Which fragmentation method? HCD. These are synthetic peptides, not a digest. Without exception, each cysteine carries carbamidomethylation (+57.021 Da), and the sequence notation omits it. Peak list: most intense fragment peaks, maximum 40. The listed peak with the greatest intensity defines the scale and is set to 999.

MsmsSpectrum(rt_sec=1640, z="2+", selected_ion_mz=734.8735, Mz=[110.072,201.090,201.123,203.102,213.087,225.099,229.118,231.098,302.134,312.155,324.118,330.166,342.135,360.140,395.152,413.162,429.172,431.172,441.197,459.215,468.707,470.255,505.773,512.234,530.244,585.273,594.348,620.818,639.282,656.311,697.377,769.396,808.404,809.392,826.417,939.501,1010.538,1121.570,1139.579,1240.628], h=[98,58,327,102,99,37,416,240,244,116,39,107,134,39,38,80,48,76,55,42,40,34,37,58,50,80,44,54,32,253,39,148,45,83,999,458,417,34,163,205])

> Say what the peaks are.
{"429.17": "y(4)", "585.27": "y(5) +R", "656.31": "y(6) +A", "769.40": "y(7) +L", "826.42": "y(8) +G", "939.50": "y(9) +L", "470.26": "y(9) 2+", "1010.54": "y(10) +A", "505.77": "y(10) 2+", "1139.58": "y(11) +E", "1240.63": "y(12) +T", "620.82": "y(12) 2+", "229.12": "b(2) +VE", "330.17": "b(3) +T", "530.24": "b(5) +EA", "639.28": "y(6)-NH3", "808.40": "y(8)-H2O", "809.39": "y(8)-NH3", "1121.57": "y(11)-H2O", "312.16": "b(3)-H2O", "441.20": "b(4)-H2O", "512.23": "b(5)-H2O", "201.12": "a(2)", "203.10": "int(ET-CO)", "213.09": "int(ET-H2O)", "225.10": "int(SH)", "231.10": "int(ET)", "302.13": "int(TEA)", "360.14": "int(ETE)", "110.07": "imm(H)"}

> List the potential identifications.
VETEALGLARSHGE, confident

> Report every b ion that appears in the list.
b2, b3 and b5.